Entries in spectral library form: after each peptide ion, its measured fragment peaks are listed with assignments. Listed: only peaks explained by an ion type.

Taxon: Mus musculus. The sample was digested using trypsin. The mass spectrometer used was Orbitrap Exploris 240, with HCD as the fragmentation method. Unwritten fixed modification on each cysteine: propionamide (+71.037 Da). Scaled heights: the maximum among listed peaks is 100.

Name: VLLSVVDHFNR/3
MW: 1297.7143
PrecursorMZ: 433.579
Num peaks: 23
159.113 47 int SV-CO
173.129 16 int LS-CO
175.119 14 y1
185.164 100 a2
187.107 32 int SV
199.181 19 int LL-CO
201.123 22 int LS
213.159 43 b2
227.176 7 int LL
282.181 26 int LSV-H2O
287.147 16 y4²⁺
300.192 7 int LSV
344.662 12 y5²⁺
394.196 33 y6²⁺
436.229 23 y3
443.728 17 y7²⁺
487.245 48 y8²⁺
543.785 25 y9²⁺
573.288 63 y4
688.314 66 y5
787.382 61 y6
886.450 16 y7
973.484 37 y8
Conf.: firm

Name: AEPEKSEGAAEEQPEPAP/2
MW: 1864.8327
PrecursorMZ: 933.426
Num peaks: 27
169.097 61 y2-H2O
173.093 8 a2
187.108 13 y2
199.109 5 int EP-CO
201.087 8 b2
227.103 36 int EP
284.161 100 y3
298.142 3 b3
324.155 11 int PEP
355.200 11 int PEK
395.192 32 y4-H2O
510.256 35 y5
638.314 4 y6
642.304 5 b6
771.355 9 b7
775.852 6 y15-H2O²⁺
833.385 6 y16²⁺
833.881 7 y16²⁺ 13C
899.407 16 b9
970.443 7 b10
1099.495 6 b11
1228.531 10 b12
1338.585 8 b13-H2O
1339.571 5 b13-NH3
1356.592 45 b13
1564.675 6 b15-H2O
1582.690 36 b15
Conf.: firm

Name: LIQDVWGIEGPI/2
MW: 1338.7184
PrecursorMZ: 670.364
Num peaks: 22
143.118 7 int GI-CO
155.081 30 int GP
159.092 9 immonium W
171.113 5 int GI
199.180 18 a2
227.175 6 b2
229.155 100 y2
242.151 8 int IQ
244.091 8 int QD
286.178 30 y3
343.163 14 int QDV
355.232 6 b3
415.218 8 y4
456.245 13 int IQDV
458.203 5 int DVWG
470.262 18 b4
541.338 7 a5
569.329 8 b5
755.411 7 b6
771.410 8 y7
812.433 13 b7
925.507 5 b8
Conf.: firm